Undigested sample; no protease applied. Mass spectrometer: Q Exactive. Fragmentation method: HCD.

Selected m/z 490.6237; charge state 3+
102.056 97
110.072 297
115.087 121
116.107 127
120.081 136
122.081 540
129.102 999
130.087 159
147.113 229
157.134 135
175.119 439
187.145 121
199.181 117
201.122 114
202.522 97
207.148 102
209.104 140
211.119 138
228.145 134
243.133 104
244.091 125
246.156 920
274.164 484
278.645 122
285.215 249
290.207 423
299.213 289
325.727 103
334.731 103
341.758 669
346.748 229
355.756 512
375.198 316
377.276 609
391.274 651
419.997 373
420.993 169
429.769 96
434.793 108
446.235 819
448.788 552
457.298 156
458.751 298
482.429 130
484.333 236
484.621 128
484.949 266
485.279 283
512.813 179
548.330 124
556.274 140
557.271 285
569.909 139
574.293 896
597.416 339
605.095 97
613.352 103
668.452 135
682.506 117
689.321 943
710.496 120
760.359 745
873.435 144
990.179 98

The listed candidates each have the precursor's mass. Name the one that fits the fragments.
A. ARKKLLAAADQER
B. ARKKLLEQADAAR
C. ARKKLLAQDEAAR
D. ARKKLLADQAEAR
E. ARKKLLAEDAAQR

It's D: ARKKLLADQAEAR.

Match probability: 99%
Identified fragments:
689.321 → y6
246.156 → y2
574.293 → y5
446.235 → y4
760.359 → y7
391.274 → b7 2+
448.788 → b8 2+
355.756 → b6 2+
175.119 → y1
290.207 → b5-H2O 2+
597.416 → b5
375.198 → y3
299.213 → b5 2+
557.271 → y5-NH3
485.279 → parent-NH3 3+ 13C
484.949 → parent-NH3 3+
484.333 → b4
346.748 → b6-H2O 2+
512.813 → b9 2+
873.435 → y8
211.119 → b2-NH3
228.145 → b2
484.621 → parent-H2O 3+
244.091 → internal-DQ
548.330 → b10 2+
278.645 → y5-H2O 2+
710.496 → b6
682.506 → a6
613.352 → y11-NH3 2+
102.056 → E immonium